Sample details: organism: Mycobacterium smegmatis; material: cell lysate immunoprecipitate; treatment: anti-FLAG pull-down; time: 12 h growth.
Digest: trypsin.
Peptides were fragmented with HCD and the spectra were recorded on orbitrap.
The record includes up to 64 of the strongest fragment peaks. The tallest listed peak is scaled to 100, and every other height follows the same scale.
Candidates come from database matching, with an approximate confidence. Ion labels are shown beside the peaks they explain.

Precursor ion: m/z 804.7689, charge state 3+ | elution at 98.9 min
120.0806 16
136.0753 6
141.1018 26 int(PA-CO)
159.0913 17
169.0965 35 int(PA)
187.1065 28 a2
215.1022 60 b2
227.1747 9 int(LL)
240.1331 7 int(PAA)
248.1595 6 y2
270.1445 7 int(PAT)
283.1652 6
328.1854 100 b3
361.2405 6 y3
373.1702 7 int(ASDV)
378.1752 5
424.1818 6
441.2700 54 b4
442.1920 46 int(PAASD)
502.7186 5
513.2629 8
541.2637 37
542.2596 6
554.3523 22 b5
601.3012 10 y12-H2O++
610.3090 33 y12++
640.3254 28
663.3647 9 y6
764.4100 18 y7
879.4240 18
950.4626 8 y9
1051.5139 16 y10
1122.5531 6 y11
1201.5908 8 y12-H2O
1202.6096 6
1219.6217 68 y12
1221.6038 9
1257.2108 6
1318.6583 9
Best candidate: DVLLLPAASDVVPATADTSSQLTK
Certainty: 99%
Alternatives: nothing close
Precursor mass error: +2.2 ppm
Backbone bonds with an ion: 12 of 23
Specificity: one end was not made by the enzyme